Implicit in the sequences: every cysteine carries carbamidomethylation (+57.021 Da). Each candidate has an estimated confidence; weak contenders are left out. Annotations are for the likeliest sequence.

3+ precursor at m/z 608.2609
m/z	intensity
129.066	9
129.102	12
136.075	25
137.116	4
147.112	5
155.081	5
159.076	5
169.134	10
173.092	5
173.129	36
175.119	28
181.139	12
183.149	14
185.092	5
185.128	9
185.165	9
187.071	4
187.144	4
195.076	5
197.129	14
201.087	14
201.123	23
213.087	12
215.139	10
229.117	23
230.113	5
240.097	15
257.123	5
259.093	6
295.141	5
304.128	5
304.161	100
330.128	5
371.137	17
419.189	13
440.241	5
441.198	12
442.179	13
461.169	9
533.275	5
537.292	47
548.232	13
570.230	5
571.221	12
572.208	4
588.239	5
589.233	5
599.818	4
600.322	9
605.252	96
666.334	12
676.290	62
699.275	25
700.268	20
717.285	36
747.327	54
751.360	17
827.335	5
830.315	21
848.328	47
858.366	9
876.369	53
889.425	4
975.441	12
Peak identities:
175.119 → y1 +R
304.161 → y2 +E
419.189 → y3 +D
548.232 → y4 +E
605.252 → y5 +G
676.290 → y6 +A
747.327 → y7 +A
876.369 → y8 +E
975.441 → y9 +V
257.123 → b2 +QQ
588.239 → b5 +MAE
717.285 → b6 +E
848.328 → b7 +M
858.366 → y8-H2O
240.097 → b2-NH3
371.137 → b3-NH3
442.179 → b4-NH3
570.230 → b5-H2O
571.221 → b5-NH3
699.275 → b6-H2O
830.315 → b7-H2O
129.066 → int AG
159.076 → int GE-CO
173.092 → int AE-CO
187.071 → int GE
201.087 → int AE
201.123 → int VE-CO
229.117 → int VE
259.093 → int EE
330.128 → int AEE
461.169 → int MAEE
ID: QQMAEEMVEAAGEDER (prob. 99%)
Formula: C71H115N21O31S2 | Species: Homo sapiens | Precursor neutral mass: 1821.761 Da | Order not fixed by the main ion series: M3-E5

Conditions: The analysed material came from Homo sapiens. The sample: material: cultured cells; fraction: HILIC fraction 11. The protein sample was treated with trypsin for digestion. Ions fragmented via HCD.